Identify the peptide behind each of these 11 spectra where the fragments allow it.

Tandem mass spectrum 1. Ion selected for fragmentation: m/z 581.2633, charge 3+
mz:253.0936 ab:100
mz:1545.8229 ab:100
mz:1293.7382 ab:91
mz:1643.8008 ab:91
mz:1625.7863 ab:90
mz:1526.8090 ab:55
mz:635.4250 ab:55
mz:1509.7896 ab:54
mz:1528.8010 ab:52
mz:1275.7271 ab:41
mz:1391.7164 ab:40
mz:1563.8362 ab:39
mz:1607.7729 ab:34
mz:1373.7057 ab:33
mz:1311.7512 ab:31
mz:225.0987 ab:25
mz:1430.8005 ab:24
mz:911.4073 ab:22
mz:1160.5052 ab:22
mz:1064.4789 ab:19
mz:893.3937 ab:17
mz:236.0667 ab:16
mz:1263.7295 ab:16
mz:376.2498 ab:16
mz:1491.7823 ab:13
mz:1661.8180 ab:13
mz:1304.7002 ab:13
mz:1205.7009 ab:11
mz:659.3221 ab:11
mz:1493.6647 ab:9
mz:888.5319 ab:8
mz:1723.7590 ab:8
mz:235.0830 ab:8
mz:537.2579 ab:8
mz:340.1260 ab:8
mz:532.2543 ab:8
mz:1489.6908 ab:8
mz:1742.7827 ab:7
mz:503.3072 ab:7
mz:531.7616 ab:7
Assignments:
- b(2), 253.0936
- y(5), 635.4250
- y(12)-98, 1391.7164
- a(2), 225.0987
- y(3), 376.2498
- b(13)-98, 1493.6647
- y(8)-98, 888.5319
- b(2)-18, 235.0830
- b(3), 340.1260
- y(12), 1489.6908
Proposed peptide: DHSS(+79.97)SR(+6.02)PSS(+79.97)PR(+6.02)PQK(+4.03) (weak, 40%); alternatively DHSSS(+79.97)R(+6.02)PSS(+79.97)PR(+6.02)PQK(+4.03) (very weak, 35%); alternatively DHSS(+79.97)S(+79.97)R(+6.02)PSSPR(+6.02)PQK(+4.03) (very weak, 5%)
Neutral mass: 1740.768 Da

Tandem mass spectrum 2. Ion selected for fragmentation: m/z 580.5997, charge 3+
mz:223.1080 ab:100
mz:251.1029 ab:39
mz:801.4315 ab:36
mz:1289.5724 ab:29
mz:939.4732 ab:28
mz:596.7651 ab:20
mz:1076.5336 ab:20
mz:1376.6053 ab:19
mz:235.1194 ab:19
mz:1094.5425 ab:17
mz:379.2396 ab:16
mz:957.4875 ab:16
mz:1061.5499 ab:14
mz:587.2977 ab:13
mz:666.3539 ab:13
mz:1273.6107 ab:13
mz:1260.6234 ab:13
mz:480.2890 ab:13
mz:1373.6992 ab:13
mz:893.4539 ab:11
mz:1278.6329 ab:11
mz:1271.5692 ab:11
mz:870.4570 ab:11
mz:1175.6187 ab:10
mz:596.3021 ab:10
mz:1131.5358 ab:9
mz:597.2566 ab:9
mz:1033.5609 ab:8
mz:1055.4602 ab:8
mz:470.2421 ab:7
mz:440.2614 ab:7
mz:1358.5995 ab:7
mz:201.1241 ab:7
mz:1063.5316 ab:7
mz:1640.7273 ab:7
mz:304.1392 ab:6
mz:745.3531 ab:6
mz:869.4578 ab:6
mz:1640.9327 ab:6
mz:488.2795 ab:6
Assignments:
- a(2), 223.1080
- b(2), 251.1029
- y(7), 801.4315
- y(11), 1289.5724
- y(10)(2+), 596.7651
- y(12), 1376.6053
- internal-PH, 235.1194
- y(10)-98, 1094.5425
- y(3), 379.2396
- y(9)-98, 957.4875
- y(4), 480.2890
- y(12)-98, 1278.6329
- y(11)-18, 1271.5692
- y(8)-98, 870.4570
- y(11)-98(2+), 596.3021
- y(9), 1055.4602
- y(12)-18, 1358.5995
- internal-IS, 201.1241
- y(13)(2+), 745.3531
Proposed peptide: SYISPHSS(+79.97)PSHTPTR(+6.02) (strong, 95%)
Cleavages seen: 8 of 14
Neutral mass: 1738.777 Da

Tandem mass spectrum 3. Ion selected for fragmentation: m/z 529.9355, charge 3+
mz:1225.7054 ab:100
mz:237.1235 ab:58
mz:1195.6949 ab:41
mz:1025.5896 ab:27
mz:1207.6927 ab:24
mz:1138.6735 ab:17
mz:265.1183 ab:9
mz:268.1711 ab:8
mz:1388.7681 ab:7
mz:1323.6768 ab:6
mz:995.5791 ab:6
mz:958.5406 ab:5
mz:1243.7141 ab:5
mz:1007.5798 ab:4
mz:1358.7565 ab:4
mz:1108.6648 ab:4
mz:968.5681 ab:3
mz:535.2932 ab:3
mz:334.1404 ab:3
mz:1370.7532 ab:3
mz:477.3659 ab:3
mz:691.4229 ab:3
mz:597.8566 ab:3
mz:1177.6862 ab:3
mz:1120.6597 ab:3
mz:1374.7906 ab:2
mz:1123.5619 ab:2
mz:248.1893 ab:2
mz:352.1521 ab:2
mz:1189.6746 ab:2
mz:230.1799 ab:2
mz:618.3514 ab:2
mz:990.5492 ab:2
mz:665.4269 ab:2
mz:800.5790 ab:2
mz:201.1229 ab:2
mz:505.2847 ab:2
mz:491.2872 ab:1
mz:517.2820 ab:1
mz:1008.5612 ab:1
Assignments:
- y(12)-98, 1225.7054
- a(2), 237.1235
- y(10)-98, 1025.5896
- y(11)-98, 1138.6735
- b(2), 265.1183
- y(2), 268.1711
- y(13)-98, 1388.7681
- y(12), 1323.6768
- y(9)-98, 968.5681
- y(5)-98, 535.2932
- b(3)-18, 334.1404
- y(10), 1123.5619
- b(3), 352.1521
- internal-SL, 201.1229
Proposed peptide: TYSLGSALR(+6.02)PS(+79.97)TSR(+6.02) (weak, 40%); alternatively TYSLGSALR(+6.02)PST(+79.97)SR(+6.02) (very weak, 35%); alternatively TYSLGS(+79.97)ALR(+6.02)PSTSR(+6.02) (very weak, 20%)
Neutral mass: 1586.785 Da

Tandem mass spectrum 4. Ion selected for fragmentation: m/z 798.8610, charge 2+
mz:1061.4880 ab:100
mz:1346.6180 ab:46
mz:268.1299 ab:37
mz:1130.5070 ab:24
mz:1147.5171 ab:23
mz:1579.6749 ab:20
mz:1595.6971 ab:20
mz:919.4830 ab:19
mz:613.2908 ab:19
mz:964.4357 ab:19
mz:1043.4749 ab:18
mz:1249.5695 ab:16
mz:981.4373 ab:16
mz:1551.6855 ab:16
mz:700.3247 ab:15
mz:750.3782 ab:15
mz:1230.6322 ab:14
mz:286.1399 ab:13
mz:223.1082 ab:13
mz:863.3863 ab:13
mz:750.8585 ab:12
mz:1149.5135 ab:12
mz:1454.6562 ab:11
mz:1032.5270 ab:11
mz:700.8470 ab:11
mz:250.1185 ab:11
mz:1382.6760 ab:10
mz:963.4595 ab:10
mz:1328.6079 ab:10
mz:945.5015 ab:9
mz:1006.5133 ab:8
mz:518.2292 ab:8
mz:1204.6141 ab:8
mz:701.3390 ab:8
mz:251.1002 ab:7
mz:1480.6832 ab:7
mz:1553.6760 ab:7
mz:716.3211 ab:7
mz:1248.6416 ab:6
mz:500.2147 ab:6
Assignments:
- y(9), 1061.4880
- y(12), 1346.6180
- internal-SPT-18, 268.1299
- y(10)-18, 1130.5070
- y(5), 613.2908
- y(8), 964.4357
- y(9)-18, 1043.4749
- y(11), 1249.5695
- y(6), 700.3247
- internal-SPT, 286.1399
- a(2), 223.1082
- y(7), 863.3863
- y(12)-18, 1328.6079
- b(5)-18, 518.2292
- b(2), 251.1002
- b(7)-18, 716.3211
- y(12)-98, 1248.6416
Proposed peptide: YSPTSPTYSPTS(+79.97)PK(+4.03) (strong, 85%); alternatively YSPTSPTYSPT(+79.97)SPK(+4.03) (very weak, 10%)
Cleavages seen: 7 of 13
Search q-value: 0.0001
Neutral mass: 1595.707 Da

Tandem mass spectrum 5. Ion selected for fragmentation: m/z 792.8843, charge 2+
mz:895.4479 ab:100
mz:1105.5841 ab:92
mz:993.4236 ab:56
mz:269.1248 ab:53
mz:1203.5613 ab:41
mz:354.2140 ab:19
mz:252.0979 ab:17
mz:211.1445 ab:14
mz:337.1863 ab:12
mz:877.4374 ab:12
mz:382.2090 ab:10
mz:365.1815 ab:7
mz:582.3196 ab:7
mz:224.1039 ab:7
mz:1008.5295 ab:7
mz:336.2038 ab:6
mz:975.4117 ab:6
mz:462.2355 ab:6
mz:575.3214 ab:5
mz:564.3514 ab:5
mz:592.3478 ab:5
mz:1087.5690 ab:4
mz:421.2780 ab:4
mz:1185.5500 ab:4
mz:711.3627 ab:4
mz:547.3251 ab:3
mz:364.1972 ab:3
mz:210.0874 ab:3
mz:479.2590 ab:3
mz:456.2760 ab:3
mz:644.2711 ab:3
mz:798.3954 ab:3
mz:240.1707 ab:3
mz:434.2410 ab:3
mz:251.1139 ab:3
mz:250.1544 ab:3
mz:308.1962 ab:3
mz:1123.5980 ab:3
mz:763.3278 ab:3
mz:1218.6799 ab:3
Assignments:
- y(9)-98, 895.4479
- y(11)-98, 1105.5841
- y(9), 993.4236
- b(3), 269.1248
- y(11), 1203.5613
- a(4), 354.2140
- b(3)-17, 252.0979
- internal-PL, 211.1445
- b(4), 382.2090
- b(4)-17, 365.1815
- y(6)-98, 582.3196
- y(10)-98, 1008.5295
- y(9)-18, 975.4117
- b(5)-17, 462.2355
- b(6)-17, 575.3214
- a(6), 564.3514
- b(6), 592.3478
- internal-PLPI, 421.2780
- y(11)-18, 1185.5500
- y(7)-98, 711.3627
- b(4)-18, 364.1972
- b(5), 479.2590
- y(4), 456.2760
- y(8)-98, 798.3954
- b(3)-18, 251.1139
- internal-PLP, 308.1962
Proposed peptide: NGPLPIPSEGS(+79.97)GFTK(+4.03) (strong, 85%); alternatively NGPLPIPSEGSGFT(+79.97)K(+4.03) (very weak, 10%)
Cleavages seen: 5 of 14
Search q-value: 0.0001
Neutral mass: 1583.754 Da

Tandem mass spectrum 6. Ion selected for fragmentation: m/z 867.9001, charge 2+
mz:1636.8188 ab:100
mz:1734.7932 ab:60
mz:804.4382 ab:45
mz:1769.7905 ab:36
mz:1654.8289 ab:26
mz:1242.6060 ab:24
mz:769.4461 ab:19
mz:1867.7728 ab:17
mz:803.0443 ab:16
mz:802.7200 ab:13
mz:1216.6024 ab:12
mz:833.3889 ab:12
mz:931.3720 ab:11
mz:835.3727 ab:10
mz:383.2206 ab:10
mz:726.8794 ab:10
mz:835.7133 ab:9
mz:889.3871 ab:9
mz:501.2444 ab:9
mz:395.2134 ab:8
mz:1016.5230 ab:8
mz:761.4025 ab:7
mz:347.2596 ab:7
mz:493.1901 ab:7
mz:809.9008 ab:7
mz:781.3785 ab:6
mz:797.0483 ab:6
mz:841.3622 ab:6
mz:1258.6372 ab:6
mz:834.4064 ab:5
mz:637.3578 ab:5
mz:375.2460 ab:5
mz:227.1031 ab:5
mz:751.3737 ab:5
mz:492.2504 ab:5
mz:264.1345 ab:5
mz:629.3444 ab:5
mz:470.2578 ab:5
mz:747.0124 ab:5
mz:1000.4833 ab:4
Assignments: no ion series assigned
Proposed peptide: none found
Neutral mass: 1733.786 Da

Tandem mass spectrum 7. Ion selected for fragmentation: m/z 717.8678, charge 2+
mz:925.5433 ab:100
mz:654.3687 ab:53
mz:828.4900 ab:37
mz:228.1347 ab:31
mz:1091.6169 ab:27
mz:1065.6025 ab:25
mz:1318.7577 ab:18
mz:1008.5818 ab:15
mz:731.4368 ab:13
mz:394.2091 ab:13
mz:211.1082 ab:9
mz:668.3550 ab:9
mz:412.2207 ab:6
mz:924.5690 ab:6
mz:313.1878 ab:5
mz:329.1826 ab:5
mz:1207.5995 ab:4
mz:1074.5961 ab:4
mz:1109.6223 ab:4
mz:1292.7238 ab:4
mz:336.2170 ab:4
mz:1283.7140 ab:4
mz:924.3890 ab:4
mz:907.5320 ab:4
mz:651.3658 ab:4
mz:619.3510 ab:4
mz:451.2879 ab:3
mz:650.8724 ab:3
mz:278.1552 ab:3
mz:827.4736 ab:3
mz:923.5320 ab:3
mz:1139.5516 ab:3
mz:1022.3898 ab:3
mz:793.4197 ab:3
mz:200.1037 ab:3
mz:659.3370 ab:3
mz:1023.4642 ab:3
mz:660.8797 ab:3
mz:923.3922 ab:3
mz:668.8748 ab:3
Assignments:
- y(9), 925.5433
- y(8), 828.4900
- b(2), 228.1347
- y(10)-98, 1008.5818
- y(7), 731.4368
- b(2)-17, 211.1082
- b(4)-98, 412.2207
- b(3), 329.1826
- y(11), 1207.5995
- y(11)-98, 1109.6223
- y(3), 336.2170
- y(12)-98(2+), 619.3510
- precursor-98(2+), 668.8748
Proposed peptide: VQTT(+79.97)PPPAVQGQK(+4.03) (very strong, 98%)
Cleavages seen: 6 of 12
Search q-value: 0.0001
Neutral mass: 1433.721 Da

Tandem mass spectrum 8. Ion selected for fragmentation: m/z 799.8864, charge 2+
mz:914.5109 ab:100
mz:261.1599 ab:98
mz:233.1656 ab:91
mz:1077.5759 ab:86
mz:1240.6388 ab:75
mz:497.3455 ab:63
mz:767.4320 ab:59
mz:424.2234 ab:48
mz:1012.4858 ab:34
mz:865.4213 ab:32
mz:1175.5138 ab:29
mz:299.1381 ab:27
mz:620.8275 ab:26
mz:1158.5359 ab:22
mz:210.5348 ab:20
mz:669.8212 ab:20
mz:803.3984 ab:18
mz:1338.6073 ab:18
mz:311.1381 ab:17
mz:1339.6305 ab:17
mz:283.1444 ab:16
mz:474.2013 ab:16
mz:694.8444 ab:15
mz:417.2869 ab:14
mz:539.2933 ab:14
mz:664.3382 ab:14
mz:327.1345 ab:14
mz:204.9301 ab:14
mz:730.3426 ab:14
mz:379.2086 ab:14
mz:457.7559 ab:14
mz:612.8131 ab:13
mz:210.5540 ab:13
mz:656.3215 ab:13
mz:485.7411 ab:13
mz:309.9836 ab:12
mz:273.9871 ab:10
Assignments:
- y(8)-98, 914.5109
- b(2), 261.1599
- a(2), 233.1656
- y(9)-98, 1077.5759
- y(10)-98, 1240.6388
- y(4), 497.3455
- y(7)-98, 767.4320
- b(3), 424.2234
- y(8), 1012.4858
- y(7), 865.4213
- internal-YY-28, 299.1381
- y(10)-98(2+), 620.8275
- y(9)-17, 1158.5359
- y(10)(2+), 669.8212
- y(10), 1338.6073
- internal-FY, 311.1381
- internal-FY-28, 283.1444
- internal-FYY, 474.2013
- y(9)-98(2+), 539.2933
- y(5), 664.3382
- internal-YY, 327.1345
- y(8)-98(2+), 457.7559
Proposed peptide: IFYYFSNS(+79.97)PSK(+4.03)R(+6.02) (strong, 95%)
Cleavages seen: 6 of 11
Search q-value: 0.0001
Neutral mass: 1597.758 Da

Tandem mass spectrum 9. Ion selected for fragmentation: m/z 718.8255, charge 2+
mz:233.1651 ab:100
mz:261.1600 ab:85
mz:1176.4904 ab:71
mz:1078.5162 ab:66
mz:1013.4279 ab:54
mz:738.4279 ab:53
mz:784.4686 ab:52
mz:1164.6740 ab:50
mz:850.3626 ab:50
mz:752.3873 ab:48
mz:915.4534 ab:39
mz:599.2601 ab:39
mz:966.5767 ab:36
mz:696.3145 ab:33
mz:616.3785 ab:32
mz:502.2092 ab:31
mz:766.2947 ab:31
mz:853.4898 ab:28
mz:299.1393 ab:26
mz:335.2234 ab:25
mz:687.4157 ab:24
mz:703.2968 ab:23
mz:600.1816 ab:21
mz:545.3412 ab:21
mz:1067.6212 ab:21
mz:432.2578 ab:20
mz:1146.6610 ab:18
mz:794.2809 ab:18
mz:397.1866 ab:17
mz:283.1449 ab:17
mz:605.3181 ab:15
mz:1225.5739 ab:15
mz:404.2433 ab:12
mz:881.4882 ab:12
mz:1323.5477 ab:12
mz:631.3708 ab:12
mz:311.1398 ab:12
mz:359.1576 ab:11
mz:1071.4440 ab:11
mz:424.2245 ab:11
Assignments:
- a(2), 233.1651
- b(2), 261.1600
- y(9), 1176.4904
- y(9)-98, 1078.5162
- y(8), 1013.4279
- y(7), 850.3626
- y(7)-98, 752.3873
- y(8)-98, 915.4534
- y(3), 335.2234
- y(6), 703.2968
- internal-FY-28, 283.1449
- y(6)-98, 605.3181
- y(10)-98, 1225.5739
- y(4)-98, 404.2433
- internal-FY, 311.1398
- b(3), 424.2245
Proposed peptide: IFYYFSNS(+79.97)PSK(+4.03) (strong, 90%); alternatively IFYYFS(+79.97)NSPSK(+4.03) (very weak, 5%)
Cleavages seen: 5 of 10
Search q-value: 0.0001
Neutral mass: 1435.636 Da

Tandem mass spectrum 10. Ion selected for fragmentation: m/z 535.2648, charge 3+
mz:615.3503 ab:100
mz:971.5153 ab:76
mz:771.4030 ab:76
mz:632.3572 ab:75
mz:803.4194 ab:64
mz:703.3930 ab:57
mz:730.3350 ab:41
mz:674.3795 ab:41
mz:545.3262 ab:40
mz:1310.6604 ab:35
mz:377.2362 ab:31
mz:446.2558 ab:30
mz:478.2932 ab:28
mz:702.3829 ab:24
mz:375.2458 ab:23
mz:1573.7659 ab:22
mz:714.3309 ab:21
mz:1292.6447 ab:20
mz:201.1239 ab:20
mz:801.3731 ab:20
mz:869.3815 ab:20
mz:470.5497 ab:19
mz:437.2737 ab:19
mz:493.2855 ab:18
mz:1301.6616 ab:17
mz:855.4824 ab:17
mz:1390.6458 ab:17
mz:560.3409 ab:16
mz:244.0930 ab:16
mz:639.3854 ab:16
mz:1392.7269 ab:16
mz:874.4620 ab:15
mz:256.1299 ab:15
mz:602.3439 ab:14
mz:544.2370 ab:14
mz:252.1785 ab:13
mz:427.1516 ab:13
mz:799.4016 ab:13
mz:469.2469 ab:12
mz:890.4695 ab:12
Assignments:
- y(6)-98, 632.3572
- b(9), 803.4194
- y(7)-98, 703.3930
- y(6), 730.3350
- b(8), 674.3795
- y(5)-98, 545.3262
- y(3), 377.2362
- y(4)-98, 446.2558
- y(7), 801.3731
- b(6), 560.3409
- internal-GEG, 244.0930
- b(10), 874.4620
- y(4), 544.2370
Proposed peptide: K(+4.03)LGAGEGGEASVS(+79.97)PEK(+4.03) (strong, 90%)
Cleavages seen: 6 of 15
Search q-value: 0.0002
Neutral mass: 1602.773 Da

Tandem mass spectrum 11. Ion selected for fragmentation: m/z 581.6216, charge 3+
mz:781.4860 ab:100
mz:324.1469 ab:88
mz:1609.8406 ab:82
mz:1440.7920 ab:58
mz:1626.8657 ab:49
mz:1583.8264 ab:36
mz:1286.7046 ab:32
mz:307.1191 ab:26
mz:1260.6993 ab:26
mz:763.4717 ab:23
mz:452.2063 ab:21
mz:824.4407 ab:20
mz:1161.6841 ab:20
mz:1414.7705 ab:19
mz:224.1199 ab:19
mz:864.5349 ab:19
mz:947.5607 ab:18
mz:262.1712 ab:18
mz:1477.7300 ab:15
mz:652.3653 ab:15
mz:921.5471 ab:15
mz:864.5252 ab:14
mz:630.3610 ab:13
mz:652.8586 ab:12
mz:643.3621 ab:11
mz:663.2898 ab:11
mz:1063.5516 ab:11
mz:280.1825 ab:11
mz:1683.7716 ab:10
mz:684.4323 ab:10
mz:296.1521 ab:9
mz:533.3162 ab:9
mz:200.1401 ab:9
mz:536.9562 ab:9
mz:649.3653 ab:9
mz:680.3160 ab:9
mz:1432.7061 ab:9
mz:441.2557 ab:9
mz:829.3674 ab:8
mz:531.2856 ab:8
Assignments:
- y(6), 781.4860
- b(2), 324.1469
- y(6)-18, 763.4717
- b(3), 452.2063
- y(2)-18, 262.1712
- y(7)-98, 864.5252
- b(5)-17, 663.2898
- y(8), 1063.5516
- y(2), 280.1825
- y(5), 684.4323
- a(2), 296.1521
- b(5), 680.3160
Proposed peptide: WHQVETT(+79.97)PLR(+6.02)EEK(+4.03) (strong, 95%)
Cleavages seen: 6 of 12
Neutral mass: 1741.843 Da

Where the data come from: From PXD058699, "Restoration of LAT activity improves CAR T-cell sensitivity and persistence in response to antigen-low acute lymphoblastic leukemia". Sample origin: Homo sapiens. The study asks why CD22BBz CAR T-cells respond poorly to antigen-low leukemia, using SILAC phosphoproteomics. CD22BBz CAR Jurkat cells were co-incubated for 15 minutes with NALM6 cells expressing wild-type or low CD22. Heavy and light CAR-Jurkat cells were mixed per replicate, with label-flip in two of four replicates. Protease: trypsin. Instrument: Q Exactive HF-X. Processing: isotope clusters collapsed and converted to charge 1; other peaks left as measured.